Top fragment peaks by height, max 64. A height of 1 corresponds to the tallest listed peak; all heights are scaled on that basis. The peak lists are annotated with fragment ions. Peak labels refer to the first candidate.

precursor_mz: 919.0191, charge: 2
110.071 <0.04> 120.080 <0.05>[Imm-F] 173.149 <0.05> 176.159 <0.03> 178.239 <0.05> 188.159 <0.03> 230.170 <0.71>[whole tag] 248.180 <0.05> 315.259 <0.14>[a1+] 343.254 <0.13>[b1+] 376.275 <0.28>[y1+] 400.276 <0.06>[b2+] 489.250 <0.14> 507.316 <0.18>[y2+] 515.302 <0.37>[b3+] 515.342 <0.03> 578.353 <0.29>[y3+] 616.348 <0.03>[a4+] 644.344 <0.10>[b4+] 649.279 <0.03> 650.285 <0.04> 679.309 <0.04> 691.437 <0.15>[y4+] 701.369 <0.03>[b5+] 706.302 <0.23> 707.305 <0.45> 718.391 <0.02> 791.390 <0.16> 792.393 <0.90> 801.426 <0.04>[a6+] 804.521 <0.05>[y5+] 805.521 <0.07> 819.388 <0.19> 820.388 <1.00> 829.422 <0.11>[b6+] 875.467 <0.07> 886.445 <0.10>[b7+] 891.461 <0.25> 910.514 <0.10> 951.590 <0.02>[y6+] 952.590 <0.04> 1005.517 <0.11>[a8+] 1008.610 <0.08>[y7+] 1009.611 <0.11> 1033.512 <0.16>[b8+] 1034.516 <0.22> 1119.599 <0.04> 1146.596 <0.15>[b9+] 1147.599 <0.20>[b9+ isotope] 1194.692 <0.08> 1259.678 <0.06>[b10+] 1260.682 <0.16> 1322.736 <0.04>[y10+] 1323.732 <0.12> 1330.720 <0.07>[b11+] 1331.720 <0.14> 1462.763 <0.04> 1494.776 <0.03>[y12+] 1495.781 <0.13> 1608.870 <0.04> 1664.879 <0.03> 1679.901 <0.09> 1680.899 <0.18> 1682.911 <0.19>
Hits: {"[+229.1629]-IGDEGQGFIIAMK[+229.1629]": "99%"}
PTMs: a TMT 6/10/11-plex tag on the N-terminus and a TMT 6/10/11-plex tag on K13; Theoretical neutral mass: 1836.0221 Da; Share of listed intensity explained: 40%; Bonds covered: 12 of 12; Taxon: Felis catus

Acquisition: The sample was prepared from Felis catus. Recorded for this sample: material: kidney cortex. The proteins had been digested by trypsin. Spectra from Orbitrap Fusion Lumos.